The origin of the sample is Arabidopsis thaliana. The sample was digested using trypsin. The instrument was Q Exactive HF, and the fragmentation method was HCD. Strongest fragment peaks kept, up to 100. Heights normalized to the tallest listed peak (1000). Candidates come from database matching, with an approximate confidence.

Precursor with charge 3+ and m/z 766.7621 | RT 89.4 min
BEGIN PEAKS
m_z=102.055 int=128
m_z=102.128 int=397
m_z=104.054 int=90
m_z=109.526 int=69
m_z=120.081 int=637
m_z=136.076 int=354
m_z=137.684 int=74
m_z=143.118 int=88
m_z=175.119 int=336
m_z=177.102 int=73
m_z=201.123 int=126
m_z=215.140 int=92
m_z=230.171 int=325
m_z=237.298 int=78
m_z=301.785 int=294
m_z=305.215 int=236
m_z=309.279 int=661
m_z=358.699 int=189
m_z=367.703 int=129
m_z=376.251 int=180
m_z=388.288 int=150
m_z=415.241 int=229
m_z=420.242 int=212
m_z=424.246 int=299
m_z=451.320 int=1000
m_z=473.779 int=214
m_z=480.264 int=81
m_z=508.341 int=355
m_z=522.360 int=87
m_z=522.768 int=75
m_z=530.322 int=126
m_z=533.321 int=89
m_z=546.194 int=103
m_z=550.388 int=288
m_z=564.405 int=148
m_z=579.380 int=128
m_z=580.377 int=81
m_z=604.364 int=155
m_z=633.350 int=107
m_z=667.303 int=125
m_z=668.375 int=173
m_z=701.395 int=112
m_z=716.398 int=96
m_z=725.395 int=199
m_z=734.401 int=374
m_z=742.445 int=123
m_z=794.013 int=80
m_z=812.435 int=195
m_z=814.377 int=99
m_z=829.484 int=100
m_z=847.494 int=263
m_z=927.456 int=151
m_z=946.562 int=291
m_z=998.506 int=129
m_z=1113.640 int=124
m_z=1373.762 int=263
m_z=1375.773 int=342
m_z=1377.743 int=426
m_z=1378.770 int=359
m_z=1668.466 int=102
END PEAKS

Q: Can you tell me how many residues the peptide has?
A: The peptide has 17 residues.

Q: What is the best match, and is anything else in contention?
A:
1. (+304.21)-AQETIVIGLAADSGC(+57.02)GK(+304.21) | firm

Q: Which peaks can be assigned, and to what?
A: immonium E at 102.06, intact tag at 305.22, b1+ at 376.25, y1+ at 451.32, y2+ at 508.34, b3+ at 633.35, y3+ at 668.38, b4-H2O+ at 716.40, y4+ at 725.40, b4+ at 734.40, y5+ at 812.44, b5-H2O+ at 829.48, b5+ at 847.49, y6+ at 927.46, b6+ at 946.56, y7+ at 998.51

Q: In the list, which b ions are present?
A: b1, b3, b4, b5 and b6.